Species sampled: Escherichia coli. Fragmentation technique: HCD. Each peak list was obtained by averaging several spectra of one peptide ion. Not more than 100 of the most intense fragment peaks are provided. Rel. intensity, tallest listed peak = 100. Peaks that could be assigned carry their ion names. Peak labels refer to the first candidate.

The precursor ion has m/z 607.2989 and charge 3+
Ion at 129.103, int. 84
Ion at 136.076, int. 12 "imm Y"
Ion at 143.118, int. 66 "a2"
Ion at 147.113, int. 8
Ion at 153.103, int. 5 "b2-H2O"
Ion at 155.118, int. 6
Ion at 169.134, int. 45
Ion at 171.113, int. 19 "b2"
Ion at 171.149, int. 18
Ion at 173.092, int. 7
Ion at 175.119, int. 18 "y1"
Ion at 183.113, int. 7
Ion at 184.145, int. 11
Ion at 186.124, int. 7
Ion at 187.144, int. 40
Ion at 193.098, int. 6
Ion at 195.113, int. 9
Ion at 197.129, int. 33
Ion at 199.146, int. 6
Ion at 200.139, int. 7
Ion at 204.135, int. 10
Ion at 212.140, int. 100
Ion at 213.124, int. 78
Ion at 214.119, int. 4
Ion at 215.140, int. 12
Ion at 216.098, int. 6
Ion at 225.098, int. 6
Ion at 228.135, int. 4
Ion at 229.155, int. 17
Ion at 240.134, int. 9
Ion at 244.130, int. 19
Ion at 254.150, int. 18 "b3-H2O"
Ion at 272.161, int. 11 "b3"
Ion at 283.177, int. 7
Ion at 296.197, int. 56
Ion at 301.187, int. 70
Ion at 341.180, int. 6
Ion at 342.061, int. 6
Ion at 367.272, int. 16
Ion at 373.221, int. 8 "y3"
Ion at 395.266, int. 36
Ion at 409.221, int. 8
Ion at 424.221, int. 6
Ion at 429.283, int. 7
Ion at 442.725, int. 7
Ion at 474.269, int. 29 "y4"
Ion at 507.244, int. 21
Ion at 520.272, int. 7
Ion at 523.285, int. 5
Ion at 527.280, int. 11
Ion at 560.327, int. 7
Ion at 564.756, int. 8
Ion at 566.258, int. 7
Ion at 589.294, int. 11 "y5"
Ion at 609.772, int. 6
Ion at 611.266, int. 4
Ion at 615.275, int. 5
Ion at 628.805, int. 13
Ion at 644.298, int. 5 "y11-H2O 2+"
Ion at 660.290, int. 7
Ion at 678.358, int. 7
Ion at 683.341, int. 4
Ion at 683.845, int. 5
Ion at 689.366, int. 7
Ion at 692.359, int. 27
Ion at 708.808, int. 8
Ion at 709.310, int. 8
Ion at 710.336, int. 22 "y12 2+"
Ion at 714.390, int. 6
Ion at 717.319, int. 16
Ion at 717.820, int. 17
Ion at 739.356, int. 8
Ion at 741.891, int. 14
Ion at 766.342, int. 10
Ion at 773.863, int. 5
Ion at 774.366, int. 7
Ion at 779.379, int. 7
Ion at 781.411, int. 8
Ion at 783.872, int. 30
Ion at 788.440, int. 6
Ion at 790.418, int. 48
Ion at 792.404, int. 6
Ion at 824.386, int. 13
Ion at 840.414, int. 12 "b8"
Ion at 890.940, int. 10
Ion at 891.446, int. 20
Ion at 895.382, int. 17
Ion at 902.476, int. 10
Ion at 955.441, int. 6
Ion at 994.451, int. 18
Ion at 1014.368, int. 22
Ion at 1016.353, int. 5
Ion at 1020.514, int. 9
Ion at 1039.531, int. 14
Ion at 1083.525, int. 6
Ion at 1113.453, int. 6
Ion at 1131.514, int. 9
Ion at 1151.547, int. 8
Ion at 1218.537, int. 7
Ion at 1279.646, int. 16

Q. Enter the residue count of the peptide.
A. Residues: 16.

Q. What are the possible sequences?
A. GITI(ox)NTSHVEYDTPTR - 99%

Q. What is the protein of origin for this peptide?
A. Elongation factor Tu 2 (tufB, P0CE48), residues 60 to 75; the same sequence is also encoded elsewhere (other genes: 1).

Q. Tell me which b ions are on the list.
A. b2, b3 and b8.

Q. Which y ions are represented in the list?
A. y1, y3, y4, y5 and y12.

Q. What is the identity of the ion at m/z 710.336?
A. Assignment for m/z 710.336: y12 2+, i.e. the last 12 residues (NTSHVEYDTPTR), charge 2+.